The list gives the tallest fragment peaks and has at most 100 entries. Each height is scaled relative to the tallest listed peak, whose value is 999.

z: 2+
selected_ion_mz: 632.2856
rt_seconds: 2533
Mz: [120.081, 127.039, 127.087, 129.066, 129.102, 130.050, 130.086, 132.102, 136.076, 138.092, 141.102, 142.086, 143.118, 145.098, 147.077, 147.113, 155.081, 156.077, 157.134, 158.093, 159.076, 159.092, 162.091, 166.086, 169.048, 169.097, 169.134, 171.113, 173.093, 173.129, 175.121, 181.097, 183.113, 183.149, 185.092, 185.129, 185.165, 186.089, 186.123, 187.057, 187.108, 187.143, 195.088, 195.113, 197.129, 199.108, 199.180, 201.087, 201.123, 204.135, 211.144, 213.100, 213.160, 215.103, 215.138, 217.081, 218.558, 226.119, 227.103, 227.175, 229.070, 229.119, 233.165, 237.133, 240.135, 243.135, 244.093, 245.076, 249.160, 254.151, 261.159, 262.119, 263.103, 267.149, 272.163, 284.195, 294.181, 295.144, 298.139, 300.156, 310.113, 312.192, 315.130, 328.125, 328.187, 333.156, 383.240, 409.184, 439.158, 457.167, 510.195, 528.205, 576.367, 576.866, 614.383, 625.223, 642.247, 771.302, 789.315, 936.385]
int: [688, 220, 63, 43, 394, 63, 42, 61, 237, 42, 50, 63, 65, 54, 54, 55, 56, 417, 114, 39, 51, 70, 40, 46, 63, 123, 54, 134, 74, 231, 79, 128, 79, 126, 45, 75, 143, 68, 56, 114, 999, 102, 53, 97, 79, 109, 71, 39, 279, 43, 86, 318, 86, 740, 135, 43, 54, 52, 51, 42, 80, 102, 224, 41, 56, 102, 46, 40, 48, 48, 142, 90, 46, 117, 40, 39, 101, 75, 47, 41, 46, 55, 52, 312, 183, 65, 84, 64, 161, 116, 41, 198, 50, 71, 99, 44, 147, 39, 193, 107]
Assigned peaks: y1+ = 156.077; y2+ = 213.100; y3+ = 328.125; y4+ = 457.167; y5+ = 528.205; y6+ = 642.247; y7+ = 789.315; y8+ = 936.385; b2+ = 215.103; b3+ = 328.187; y2-H2O+ = 195.088; y3-H2O+ = 310.113; y4-H2O+ = 439.158; y5-H2O+ = 510.195; y6-NH3+ = 625.223; y7-H2O+ = 771.302; a2+ = 187.108; int. NA-CO = 158.093; int. AE-CO = 173.093; int. VI-CO = 185.165; int. NA = 186.089; int. AE = 201.087; int. VI = 213.160; int. ED-CO = 217.081; int. IF-CO = 233.165; int. ED = 245.076; int. IF = 261.159; int. FN = 262.119; int. FF-CO = 267.149; int. FF = 295.144; int. NAE = 315.130; int. FNA = 333.156; int. FFN = 409.184; F immonium = 120.081
Ranking: {"DVIFFNAEDGH": 0.99}
Mass error: -0.1 ppm | Share of listed intensity explained: 52% | Bonds covered: 9 of 10 | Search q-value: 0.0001 | Specificity: one end was not made by the enzyme

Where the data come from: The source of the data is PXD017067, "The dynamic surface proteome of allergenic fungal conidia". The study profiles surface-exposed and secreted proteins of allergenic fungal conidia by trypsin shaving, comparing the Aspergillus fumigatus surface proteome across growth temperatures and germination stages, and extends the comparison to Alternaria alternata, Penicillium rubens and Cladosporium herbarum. The sample: organism: Alternaria alternata; material: resting conidia. The digestion used trypsin. Which instrument? Q Exactive.